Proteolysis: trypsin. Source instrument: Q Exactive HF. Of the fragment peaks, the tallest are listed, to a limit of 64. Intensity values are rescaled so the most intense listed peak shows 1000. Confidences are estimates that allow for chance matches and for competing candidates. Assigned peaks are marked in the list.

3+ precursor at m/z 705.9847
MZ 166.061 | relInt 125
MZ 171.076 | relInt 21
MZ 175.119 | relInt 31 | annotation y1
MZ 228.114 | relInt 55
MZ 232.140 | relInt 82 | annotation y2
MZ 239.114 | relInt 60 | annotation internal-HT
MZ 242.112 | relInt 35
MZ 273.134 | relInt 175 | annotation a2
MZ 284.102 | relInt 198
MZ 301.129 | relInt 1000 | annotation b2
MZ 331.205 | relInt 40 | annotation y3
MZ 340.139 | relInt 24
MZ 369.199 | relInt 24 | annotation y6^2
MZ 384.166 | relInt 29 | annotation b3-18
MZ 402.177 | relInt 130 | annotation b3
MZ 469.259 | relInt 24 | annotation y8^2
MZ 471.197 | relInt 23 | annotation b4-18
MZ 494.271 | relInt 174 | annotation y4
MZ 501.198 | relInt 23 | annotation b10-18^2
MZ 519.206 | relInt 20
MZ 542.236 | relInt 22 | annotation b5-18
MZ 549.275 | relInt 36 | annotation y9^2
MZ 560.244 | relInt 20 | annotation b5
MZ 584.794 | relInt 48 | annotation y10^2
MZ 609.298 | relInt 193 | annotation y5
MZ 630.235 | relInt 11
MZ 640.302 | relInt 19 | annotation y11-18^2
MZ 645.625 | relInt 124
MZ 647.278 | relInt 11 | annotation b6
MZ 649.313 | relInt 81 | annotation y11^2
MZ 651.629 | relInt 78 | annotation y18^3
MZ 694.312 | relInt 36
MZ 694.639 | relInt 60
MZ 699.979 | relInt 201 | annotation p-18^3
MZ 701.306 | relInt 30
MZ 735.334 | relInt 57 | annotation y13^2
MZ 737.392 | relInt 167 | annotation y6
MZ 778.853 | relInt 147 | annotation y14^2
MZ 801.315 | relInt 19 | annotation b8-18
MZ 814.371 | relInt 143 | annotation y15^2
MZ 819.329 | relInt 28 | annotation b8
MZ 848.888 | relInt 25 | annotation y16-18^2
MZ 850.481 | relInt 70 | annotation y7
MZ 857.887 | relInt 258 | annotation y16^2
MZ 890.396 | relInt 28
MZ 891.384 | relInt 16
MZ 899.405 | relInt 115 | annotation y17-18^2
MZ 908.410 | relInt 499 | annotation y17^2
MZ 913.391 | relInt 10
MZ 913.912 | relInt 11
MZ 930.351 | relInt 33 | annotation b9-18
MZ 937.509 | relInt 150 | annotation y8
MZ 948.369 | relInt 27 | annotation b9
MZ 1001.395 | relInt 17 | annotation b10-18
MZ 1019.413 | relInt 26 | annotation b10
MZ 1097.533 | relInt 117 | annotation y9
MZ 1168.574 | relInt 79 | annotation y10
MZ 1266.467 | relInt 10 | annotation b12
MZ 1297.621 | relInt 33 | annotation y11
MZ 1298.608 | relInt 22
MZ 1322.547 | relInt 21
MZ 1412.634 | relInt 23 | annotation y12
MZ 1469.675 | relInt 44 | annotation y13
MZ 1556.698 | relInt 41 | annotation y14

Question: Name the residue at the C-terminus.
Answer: That is arginine (R).

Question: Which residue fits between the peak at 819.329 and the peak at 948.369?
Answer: Measured gap 129.040 versus residue mass 129.043: a match to glutamate (E).

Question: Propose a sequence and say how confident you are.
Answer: YHTSASGDEAC[Carbamidomethyl]SLKDYVGR (0.99)